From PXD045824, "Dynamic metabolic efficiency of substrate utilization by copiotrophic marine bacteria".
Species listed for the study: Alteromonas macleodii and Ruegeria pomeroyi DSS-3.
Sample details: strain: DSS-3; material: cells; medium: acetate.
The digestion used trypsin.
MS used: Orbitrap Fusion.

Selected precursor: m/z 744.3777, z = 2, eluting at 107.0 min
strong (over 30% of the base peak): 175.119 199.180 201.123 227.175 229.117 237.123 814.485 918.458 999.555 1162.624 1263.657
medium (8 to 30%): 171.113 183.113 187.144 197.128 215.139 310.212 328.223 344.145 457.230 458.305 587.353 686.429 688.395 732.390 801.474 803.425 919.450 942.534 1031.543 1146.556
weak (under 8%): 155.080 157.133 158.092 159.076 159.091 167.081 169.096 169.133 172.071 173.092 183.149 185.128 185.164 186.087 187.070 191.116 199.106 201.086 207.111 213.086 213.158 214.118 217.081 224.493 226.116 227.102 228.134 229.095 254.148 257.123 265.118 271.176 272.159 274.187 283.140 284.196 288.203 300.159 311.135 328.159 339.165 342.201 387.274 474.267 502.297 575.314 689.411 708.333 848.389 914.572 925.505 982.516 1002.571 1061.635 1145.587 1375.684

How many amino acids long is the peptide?
It contains 13 residues.

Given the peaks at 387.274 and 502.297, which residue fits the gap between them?
The gap comes to 115.023. The residue that fits is aspartate (D), residue mass 115.027.

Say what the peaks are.
175.119 → y1 +R
274.187 → y2 +V
387.274 → y3 +L
502.297 → y4 +D
732.390 → y6 +TE
803.425 → y7 +A
918.458 → y8 +D
1031.543 → y9 +I
1146.556 → y10 +D
229.117 → b2 +ID
342.201 → b3 +L
457.230 → b4 +D
158.092 → y1-17
201.123 → a2
344.145 → int. DLD

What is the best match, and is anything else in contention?
IDLDIDATEDLVR, fairly confident

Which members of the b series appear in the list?
b2, b3 and b4.

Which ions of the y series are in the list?
y1, y2, y3, y4, y6, y7, y8, y9 and y10.

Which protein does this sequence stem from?
Endonuclease/exonuclease/phosphatase family protein (SPO1109, Q5LUE5, Ruegeria pomeroyi), residues 135 to 147.